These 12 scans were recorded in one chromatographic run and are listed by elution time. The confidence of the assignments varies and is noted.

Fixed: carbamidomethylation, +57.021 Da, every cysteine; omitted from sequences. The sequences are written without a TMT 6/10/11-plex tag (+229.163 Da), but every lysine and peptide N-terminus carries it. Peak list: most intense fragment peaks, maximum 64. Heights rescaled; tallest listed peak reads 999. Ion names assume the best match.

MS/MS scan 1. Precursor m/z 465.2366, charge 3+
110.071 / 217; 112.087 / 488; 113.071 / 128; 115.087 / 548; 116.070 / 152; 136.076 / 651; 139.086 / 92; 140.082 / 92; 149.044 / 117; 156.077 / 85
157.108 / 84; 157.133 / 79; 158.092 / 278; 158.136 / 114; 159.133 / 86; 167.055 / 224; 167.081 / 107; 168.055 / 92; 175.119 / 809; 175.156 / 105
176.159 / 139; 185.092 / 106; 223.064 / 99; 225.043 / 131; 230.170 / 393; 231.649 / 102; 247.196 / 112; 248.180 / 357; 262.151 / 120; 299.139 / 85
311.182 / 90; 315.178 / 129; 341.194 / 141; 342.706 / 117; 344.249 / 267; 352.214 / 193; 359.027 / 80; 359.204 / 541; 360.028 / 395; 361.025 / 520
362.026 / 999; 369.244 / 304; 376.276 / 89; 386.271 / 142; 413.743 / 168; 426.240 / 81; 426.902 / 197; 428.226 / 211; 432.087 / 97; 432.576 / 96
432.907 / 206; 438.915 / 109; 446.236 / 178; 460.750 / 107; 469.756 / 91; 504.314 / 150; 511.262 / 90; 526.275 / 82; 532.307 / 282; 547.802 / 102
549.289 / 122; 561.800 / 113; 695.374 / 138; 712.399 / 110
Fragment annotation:
  175.119 y1
  262.151 y2
  359.204 y3
  386.271 b1
  712.399 b3
  157.108 y1-H2O
  158.092 y1-NH3
  341.194 y3-H2O
  428.226 y4-H3PO4
  532.307 b2-NH3
  695.374 b3-NH3
  426.240 b4-NH3++
  432.576 p-H3PO4+++
  112.087 imm R-NH3
  136.076 imm Y
  230.170 cleaved tag
Sequence: RYYRS(ph)PSR, probability 0.98
Elemental formula: C55[13C]4H94N18[15N]O18P
Bond coverage: 5 of 7

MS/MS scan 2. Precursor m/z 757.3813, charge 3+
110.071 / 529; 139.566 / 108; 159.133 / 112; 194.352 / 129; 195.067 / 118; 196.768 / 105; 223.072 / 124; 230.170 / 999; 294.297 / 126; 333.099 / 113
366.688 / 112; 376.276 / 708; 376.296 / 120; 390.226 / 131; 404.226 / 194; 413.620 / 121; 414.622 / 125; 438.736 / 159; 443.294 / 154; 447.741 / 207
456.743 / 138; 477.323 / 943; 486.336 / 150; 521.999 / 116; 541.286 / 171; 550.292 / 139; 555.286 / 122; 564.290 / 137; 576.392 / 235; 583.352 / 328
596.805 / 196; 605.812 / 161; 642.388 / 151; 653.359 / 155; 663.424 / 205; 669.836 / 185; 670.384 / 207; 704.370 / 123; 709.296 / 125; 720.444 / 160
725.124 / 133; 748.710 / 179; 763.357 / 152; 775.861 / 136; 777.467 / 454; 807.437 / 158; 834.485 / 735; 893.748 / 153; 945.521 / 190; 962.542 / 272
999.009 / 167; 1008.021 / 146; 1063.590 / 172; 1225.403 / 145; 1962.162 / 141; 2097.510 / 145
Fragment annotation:
  376.276 y1
  477.323 y2
  576.392 y3
  663.424 y4
  720.444 y5
  777.467 y6
  834.485 y7
  962.542 y8
  1063.590 y9
  443.294 b2
  945.521 y8-NH3
  583.352 b4-H3PO4
  670.384 b5-H3PO4
  807.437 b6-H3PO4
  404.226 b6-H3PO4++
  447.741 b7-H3PO4++
  555.286 b9-H3PO4++
  605.812 b10-H3PO4++
  669.836 b11-H3PO4++
  486.336 a3
  110.071 imm H
  230.170 cleaved tag
Sequence: GRAS(ph)SHSSQTQGGGSVTK, probability 0.65; alternatively GRASS(ph)HSSQTQGGGSVTK, probability 0.30
The site of the modification is ambiguous.

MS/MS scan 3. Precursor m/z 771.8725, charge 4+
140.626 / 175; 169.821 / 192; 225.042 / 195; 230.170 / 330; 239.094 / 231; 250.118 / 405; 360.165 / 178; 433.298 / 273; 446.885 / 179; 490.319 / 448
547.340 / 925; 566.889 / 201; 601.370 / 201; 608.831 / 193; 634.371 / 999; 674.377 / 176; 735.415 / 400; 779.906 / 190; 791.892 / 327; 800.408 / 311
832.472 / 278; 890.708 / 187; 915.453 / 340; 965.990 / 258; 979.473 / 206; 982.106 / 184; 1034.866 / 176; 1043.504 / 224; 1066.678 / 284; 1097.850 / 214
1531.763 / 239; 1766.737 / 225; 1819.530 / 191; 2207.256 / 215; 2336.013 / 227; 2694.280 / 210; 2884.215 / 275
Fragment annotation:
  433.298 y2
  490.319 y3
  547.340 y4
  634.371 y5
  735.415 y6
  832.472 y7
  674.377 b4
  800.408 b13++
  915.453 b15++
  979.473 b16++
  1043.504 b17++
  791.892 b13-NH3++
  230.170 cleaved tag
Sequence: RSSNPPARSQSSDTEQQS(ph)PTSGGGK, probability 0.90
Elemental formula: C115[13C]8H205N38[15N]2O50P
Bond coverage: 11 of 24

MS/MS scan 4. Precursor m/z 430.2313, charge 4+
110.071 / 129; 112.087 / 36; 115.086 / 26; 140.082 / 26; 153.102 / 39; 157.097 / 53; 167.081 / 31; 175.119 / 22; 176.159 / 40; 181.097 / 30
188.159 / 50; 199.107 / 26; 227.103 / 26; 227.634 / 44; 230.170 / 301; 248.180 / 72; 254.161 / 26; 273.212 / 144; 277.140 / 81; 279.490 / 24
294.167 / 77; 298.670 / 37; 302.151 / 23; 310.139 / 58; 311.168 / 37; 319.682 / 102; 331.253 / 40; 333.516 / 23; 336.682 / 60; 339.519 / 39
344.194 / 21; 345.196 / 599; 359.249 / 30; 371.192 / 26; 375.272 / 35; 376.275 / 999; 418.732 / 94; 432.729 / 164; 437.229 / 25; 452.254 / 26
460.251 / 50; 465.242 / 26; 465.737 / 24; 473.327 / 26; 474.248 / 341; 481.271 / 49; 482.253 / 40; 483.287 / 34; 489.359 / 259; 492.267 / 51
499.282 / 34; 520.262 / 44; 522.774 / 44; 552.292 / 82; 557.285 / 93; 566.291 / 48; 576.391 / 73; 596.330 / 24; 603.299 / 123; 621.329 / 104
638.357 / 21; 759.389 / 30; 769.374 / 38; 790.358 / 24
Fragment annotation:
  376.275 y1
  489.359 y2
  576.391 y3
  345.196 b1
  482.253 b2
  638.357 b3
  319.682 b3++
  432.729 b5++
  359.249 y1-NH3
  418.732 y5-H2O++
  621.329 b3-NH3
  311.168 b3-NH3++
  474.248 b6-H3PO4++
  522.774 b7-H3PO4++
  566.291 b8-H3PO4++
  199.107 internal PE-CO
  227.103 internal PE
  254.161 internal RP
  294.167 internal HR
  520.262 internal HRPE
  110.071 imm H
  112.087 imm R-NH3
  230.170 cleaved tag
Sequence: DHRPET(ph)PSIK, probability 0.99
Elemental formula: C66[13C]8H123N18[15N]2O24P
Bond coverage: 7 of 9

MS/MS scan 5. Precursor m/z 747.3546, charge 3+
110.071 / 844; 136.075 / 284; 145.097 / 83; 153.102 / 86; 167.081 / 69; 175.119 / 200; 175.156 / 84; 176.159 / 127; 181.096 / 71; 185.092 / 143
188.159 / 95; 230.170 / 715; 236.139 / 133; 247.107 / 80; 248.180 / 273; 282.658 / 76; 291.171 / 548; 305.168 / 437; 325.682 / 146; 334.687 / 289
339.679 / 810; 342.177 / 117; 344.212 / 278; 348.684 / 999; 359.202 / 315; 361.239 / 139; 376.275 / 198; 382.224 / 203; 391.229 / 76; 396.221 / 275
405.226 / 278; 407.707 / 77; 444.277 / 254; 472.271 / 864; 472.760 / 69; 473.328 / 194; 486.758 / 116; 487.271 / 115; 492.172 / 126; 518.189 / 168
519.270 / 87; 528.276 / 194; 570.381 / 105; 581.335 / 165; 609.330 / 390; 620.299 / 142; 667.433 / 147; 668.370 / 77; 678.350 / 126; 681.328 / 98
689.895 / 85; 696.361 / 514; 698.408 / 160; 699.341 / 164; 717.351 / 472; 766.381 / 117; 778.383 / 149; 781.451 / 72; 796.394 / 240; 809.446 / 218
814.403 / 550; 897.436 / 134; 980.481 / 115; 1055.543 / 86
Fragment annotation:
  175.119 y1
  359.202 y3
  620.299 y6
  717.351 y7
  814.403 y8
  407.707 y8++
  344.212 b1
  472.271 b2
  609.330 b3
  305.168 b3++
  696.361 b4
  348.684 b4++
  809.446 b5
  405.226 b5++
  486.758 b6++
  342.177 y3-NH3
  699.341 y7-H2O
  796.394 y8-H2O
  897.436 y9-H3PO4
  678.350 b4-H2O
  339.679 b4-H2O++
  396.221 b5-H2O++
  1055.543 b7-H2O
  528.276 b7-H2O++
  444.277 a2
  581.335 a3
  668.370 a4
  781.451 a5
  167.081 internal PS-H2O
  185.092 internal PS
  110.071 imm H
  136.075 imm Y
  230.170 cleaved tag
Sequence: NQHSLYTATT(ph)PPSSSPSR, probability 0.85; alternatively NQHSLYT(ph)ATTPPSSSPSR, probability 0.10
The site of the modification is ambiguous.
Elemental formula: C89[13C]4H148N26[15N]O35P
Bond coverage: 11 of 17

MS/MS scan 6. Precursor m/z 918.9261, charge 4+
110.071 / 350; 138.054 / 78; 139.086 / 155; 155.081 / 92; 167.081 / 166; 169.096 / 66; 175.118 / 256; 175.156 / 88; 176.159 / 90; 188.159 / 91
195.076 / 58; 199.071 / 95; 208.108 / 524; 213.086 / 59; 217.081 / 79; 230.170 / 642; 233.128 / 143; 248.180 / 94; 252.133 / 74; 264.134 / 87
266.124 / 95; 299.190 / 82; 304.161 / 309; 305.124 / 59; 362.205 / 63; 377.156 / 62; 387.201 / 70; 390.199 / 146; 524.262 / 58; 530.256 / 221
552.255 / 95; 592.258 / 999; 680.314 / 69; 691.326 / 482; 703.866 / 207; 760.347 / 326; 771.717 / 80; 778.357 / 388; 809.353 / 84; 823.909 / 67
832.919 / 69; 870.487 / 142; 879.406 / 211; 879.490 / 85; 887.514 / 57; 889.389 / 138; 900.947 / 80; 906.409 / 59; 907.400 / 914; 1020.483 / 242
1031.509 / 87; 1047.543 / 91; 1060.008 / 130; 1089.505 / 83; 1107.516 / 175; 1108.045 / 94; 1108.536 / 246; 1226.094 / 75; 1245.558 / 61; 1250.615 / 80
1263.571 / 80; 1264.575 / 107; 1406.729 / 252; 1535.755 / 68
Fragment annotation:
  175.118 y1
  304.161 y2
  530.256 y4
  887.514 y5
  1047.543 y6
  1406.729 y9
  703.866 y9++
  1535.755 y10
  900.947 y12++
  1108.045 y16++
  390.199 b1
  592.258 b3
  691.326 b4
  778.357 b5
  907.400 b6
  1020.483 b7
  1107.516 b8
  870.487 y5-NH3
  823.909 y11-NH3++
  760.347 b5-H2O
  889.389 b6-H2O
  1089.505 b8-H2O
  1263.571 b10-H3PO4
  1264.575 b21-H3PO4++
  362.205 a1
  879.406 a6
  155.081 internal PG
  199.071 internal SE-H2O
  217.081 internal SE
  252.133 internal PPG
  266.124 internal HQ
  552.255 internal PGPYH
  680.314 internal PGPYHQ
  110.071 imm H
  230.170 cleaved tag
Sequence: CSDVSELSSS(ph)PPGPYHQEPYVCKPEER, probability 0.80; alternatively CSDVSELSS(ph)SPPGPYHQEPYVCKPEER, probability 0.15
The site of the modification is ambiguous.

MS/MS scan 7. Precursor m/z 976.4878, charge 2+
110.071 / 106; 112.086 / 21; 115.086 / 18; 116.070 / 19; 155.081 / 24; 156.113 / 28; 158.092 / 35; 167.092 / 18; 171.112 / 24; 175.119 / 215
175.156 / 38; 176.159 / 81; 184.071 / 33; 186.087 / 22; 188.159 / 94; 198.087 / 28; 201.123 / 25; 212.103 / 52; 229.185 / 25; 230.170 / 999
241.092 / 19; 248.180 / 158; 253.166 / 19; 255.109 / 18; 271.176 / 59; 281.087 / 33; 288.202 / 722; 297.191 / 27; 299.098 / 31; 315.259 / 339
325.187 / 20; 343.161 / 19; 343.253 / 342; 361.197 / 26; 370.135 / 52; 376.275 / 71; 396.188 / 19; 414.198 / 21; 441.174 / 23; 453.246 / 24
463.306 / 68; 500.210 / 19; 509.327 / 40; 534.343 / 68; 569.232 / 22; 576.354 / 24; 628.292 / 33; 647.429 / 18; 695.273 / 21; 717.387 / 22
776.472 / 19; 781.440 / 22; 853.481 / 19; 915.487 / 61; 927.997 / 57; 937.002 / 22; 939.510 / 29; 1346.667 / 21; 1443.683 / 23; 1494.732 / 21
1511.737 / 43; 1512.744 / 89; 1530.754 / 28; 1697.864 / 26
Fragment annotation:
  175.119 y1
  288.202 y2
  717.387 y7
  915.487 y9
  343.253 b1
  158.092 y1-NH3
  271.176 y2-NH3
  1511.737 y17-H3PO4
  509.327 b3-H3PO4
  781.440 b7-H3PO4
  939.510 b9-H3PO4
  315.259 a1
  171.112 internal AV
  343.161 internal SPTG
  414.198 internal PTGSA
  112.086 imm R-NH3
  230.170 cleaved tag
Sequence: LPS(ph)GSGAASPTGSAVDIR, probability 0.45; alternatively LPSGS(ph)GAASPTGSAVDIR, probability 0.25; alternatively LPSGSGAAS(ph)PTGSAVDIR, probability 0.20
The site of the modification is ambiguous.

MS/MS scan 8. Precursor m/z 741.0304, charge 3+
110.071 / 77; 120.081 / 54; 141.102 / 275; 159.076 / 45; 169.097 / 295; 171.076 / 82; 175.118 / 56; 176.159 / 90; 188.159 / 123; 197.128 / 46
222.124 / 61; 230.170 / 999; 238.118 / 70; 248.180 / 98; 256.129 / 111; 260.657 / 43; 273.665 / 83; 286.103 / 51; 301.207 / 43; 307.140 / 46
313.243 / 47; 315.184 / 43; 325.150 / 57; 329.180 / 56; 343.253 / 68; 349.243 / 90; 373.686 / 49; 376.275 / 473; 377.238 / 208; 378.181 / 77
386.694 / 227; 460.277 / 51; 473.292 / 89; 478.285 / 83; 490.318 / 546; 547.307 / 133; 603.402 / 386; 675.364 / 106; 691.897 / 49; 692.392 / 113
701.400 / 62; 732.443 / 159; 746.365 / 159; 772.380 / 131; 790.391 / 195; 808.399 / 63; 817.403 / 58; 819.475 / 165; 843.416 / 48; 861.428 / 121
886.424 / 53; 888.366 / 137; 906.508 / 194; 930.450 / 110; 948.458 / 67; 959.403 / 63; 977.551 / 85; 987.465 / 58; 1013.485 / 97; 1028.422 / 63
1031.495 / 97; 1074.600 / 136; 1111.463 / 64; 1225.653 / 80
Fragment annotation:
  376.275 y1
  490.318 y2
  603.402 y3
  732.443 y4
  819.475 y5
  906.508 y6
  977.551 y7
  1074.600 y8
  377.238 b1
  478.285 b2
  888.366 b5
  959.403 b6
  473.292 y2-NH3
  460.277 b2-H2O
  547.307 b3-H3PO4
  675.364 b4-H3PO4
  790.391 b5-H3PO4
  861.428 b6-H3PO4
  948.458 b7-H3PO4
  1028.422 b7-H2O
  349.243 a1
  141.102 internal PA-CO
  159.076 internal AS
  169.097 internal PA
  238.118 internal PAS-H2O
  256.129 internal PAS
  120.081 imm F
  230.170 cleaved tag
Sequence: FTS(ph)QDASTPASSELNK, probability 0.95
Elemental formula: C86[13C]8H152N21[15N]2O36P
Bond coverage: 12 of 15

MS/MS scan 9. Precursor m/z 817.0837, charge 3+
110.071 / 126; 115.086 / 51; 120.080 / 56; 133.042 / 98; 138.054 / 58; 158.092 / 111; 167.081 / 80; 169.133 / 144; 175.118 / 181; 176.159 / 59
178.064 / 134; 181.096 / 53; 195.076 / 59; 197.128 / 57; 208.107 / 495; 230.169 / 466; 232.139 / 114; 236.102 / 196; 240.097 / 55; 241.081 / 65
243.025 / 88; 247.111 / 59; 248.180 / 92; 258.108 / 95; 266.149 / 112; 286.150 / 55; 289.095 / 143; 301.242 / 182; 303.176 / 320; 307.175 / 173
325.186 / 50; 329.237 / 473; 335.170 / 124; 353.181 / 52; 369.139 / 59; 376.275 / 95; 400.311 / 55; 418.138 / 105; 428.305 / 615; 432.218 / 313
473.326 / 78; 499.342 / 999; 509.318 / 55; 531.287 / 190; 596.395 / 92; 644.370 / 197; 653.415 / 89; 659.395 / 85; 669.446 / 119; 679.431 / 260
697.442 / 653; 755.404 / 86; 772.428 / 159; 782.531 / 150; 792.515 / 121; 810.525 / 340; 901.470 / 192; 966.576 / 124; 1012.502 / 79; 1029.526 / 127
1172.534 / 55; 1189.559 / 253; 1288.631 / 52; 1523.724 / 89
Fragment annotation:
  175.118 y1
  232.139 y2
  303.176 y3
  432.218 y4
  531.287 y5
  266.149 y5++
  644.370 y6
  772.428 y7
  901.470 y8
  1029.526 y9
  1189.559 y10
  1288.631 y11
  329.237 b1
  428.305 b2
  499.342 b3
  596.395 b4
  697.442 b5
  810.525 b6
  158.092 y1-NH3
  286.150 y3-NH3
  755.404 y7-NH3
  1012.502 y9-NH3
  1172.534 y10-NH3
  679.431 b5-H2O
  792.515 b6-H2O
  966.576 b8-H3PO4
  301.242 a1
  400.311 a2
  669.446 a5
  782.531 a6
  169.133 internal PV-CO
  197.128 internal PV
  240.097 internal QE-H2O
  258.108 internal QE
  289.095 internal CQ
  418.138 internal CQE
  133.042 imm C(cam)
  230.169 cleaved tag
Sequence: VVAPTISS(ph)PVCQEQLVEAGR, probability 0.80; alternatively VVAPTIS(ph)SPVCQEQLVEAGR, probability 0.20
The site of the modification is ambiguous.

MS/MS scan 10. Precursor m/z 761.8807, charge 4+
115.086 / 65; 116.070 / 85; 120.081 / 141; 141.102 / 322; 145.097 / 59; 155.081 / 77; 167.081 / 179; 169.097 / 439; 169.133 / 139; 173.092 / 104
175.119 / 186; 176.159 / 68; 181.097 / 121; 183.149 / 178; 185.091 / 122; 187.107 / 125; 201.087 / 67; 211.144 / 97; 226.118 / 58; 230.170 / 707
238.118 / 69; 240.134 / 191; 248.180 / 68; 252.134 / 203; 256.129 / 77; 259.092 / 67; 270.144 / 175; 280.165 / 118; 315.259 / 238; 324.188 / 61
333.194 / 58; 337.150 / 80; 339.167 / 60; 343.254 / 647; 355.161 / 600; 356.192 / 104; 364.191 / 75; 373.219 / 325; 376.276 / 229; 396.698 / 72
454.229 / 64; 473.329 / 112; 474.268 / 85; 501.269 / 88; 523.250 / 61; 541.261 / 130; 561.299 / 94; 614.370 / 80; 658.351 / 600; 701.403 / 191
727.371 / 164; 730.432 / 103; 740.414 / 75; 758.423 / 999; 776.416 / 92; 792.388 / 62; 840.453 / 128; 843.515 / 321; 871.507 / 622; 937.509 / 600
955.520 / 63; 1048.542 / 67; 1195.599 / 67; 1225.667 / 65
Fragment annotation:
  175.119 y1
  373.219 y3
  474.268 y4
  561.299 y5
  658.351 y6
  343.254 b1
  614.370 b4
  701.403 b5
  758.423 b6
  871.507 b7
  1225.667 b11
  356.192 y3-NH3
  727.371 y7-H3PO4
  364.191 y7-H3PO4++
  840.453 y8-H3PO4
  937.509 y9-H3PO4
  1195.599 y11-H3PO4
  740.414 b6-H2O
  315.259 a1
  730.432 a6
  843.515 a7
  141.102 internal PA-CO
  145.097 internal AT-CO
  155.081 internal AT-H2O
  167.081 internal PS-H2O
  169.097 internal PA
  173.092 internal AT
  183.149 internal LP-CO
  185.091 internal PS
  187.107 internal VS
  201.087 internal AE
  211.144 internal LP
  238.118 internal SPA-H2O
  240.134 internal PAA
  252.134 internal PAT-H2O
  256.129 internal SPA
  259.092 internal EE
  270.144 internal PAT
  355.161 internal PAAD
  454.229 internal PAADV
  541.261 internal PAADVS
  230.170 cleaved tag
Sequence: LPSSSGLPAADVSPATAEEPLS(ph)PSTPTR, probability 0.99
Elemental formula: C125[13C]4H212N32[15N]O49P
Bond coverage: 11 of 27

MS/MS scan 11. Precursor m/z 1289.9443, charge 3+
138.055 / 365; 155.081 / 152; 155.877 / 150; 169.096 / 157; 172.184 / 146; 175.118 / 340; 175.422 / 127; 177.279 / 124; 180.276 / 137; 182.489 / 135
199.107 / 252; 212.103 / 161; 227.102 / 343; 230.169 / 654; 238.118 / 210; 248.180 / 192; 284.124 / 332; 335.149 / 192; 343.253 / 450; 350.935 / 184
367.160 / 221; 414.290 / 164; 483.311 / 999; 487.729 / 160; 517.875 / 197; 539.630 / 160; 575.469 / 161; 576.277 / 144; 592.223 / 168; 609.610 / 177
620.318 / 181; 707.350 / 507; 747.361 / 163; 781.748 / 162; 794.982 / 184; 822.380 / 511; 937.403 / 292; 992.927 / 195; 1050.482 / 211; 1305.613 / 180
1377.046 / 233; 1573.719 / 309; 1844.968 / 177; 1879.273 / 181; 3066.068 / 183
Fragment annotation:
  175.118 y1
  335.149 y2
  620.318 y5
  707.350 y6
  937.403 y8
  1050.482 y9
  576.277 y10++
  1305.613 y12
  1573.719 y16
  343.253 b1
  414.290 b2
  483.311 b3-H3PO4
  747.361 b5-H2O
  155.081 internal PG
  169.096 internal AP
  199.107 internal PE-CO
  212.103 internal PGG
  227.102 internal PE
  284.124 internal PEG
  230.169 cleaved tag
Sequence: LAS(ph)PSGSTSSGLEVVAPEGTSAPGGGPGTLDDSATICR, probability 0.90
Elemental formula: C154[13C]4H261N43[15N]O64PS
Bond coverage: 11 of 37

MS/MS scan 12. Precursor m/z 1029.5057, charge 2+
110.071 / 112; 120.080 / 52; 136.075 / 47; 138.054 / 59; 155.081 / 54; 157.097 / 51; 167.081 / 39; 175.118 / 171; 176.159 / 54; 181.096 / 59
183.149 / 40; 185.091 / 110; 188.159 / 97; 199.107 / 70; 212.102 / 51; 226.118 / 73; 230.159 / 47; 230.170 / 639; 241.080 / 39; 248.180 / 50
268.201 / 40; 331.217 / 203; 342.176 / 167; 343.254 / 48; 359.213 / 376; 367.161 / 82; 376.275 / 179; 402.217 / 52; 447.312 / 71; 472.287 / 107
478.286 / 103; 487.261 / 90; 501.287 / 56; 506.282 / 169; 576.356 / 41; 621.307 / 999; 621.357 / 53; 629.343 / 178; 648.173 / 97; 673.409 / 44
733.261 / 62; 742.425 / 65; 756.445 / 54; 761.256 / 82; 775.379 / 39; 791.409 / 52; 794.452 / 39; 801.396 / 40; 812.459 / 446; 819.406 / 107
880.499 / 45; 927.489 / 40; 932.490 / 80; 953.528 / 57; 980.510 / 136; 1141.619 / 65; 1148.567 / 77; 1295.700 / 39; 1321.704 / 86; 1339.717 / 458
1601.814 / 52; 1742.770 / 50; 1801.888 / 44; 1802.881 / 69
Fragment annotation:
  175.118 y1
  472.287 y4
  359.213 b1
  506.282 b2
  621.307 b3
  819.406 b5
  932.490 b6
  1148.567 b8
  342.176 y3-NH3
  812.459 y8-H3PO4
  927.489 y9-H3PO4
  1141.619 y11-H3PO4
  1339.717 y13-H3PO4
  801.396 b5-H2O
  1601.814 b13-H3PO4
  331.217 a1
  478.286 a2
  791.409 a5
  980.510 p-H3PO4++
  157.097 internal PS-CO
  167.081 internal PS-H2O
  181.096 internal PT-H2O
  185.091 internal PS
  199.107 internal PT
  120.080 imm F
  230.170 cleaved tag
Sequence: EFDPTITDAS(ph)LSLPSR, probability 0.60; alternatively EFDPTITDASLS(ph)LPSR, probability 0.35
The site of the modification is ambiguous.

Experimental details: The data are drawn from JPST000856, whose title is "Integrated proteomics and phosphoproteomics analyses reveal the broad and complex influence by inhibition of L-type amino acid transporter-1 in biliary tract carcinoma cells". Species of origin: Homo sapiens. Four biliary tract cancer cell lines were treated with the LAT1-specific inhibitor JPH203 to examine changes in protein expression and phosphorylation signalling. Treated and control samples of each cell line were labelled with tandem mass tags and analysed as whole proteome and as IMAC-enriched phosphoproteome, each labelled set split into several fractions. Conditions of this sample: strain: KKU-100; material: biliary tract cancer cells; extract: IMAC phosphopeptide enrichment. Proteolysis: trypsin. Instrument = Q Exactive.